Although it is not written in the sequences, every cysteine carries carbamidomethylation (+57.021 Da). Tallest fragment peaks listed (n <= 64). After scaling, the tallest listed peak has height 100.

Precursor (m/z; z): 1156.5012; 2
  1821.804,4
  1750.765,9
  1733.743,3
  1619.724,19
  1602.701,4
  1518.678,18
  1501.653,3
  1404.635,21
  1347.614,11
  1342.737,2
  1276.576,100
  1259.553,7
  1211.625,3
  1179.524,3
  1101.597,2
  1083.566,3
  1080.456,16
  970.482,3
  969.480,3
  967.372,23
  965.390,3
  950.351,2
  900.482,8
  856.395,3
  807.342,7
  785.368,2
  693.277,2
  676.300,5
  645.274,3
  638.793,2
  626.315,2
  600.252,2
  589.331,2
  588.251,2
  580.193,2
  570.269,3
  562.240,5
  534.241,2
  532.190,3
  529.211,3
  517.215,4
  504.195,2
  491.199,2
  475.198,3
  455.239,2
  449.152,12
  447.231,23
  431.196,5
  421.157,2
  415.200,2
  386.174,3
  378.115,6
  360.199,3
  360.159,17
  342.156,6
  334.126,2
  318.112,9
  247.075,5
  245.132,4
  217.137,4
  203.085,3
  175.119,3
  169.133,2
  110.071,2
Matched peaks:
y1	175.119
internal-MA	203.085
a2	217.137
b2	245.132
internal-MD	247.075
internal-DMA	318.112
internal-MAM	334.126
b3	360.159
y4	360.199
internal-MDM	378.115
y5	447.231
internal-MDMA	449.152
b4	491.199
a5	534.241
b5	562.240
y12 2+	638.793
y7	676.300
b6	693.277
y8	807.342
y9-NH3	950.351
b9	965.390
y9	967.372
y10	1080.456
y11	1179.524
y12-NH3	1259.553
y12	1276.576
y13	1347.614
y14	1404.635
y15-NH3	1501.653
y15	1518.678
y16-NH3	1602.701
y16	1619.724
y18	1821.804
Peptide matches:
1. IMDMAMTNGAPVICMNDSGGAR 99%
PTMs: only the fixed ones | Precursor error: -0.4 ppm | Matched intensity: 79% | Cleavages seen: 17 of 21

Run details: The sample analysed here came from Prevotella intermedia ATCC 25611 = DSM 20706. Conditions of this sample: strain: ATCC 25611. The peptides come from proteins digested with trypsin. Instrument for these spectra: Orbitrap Fusion Lumos.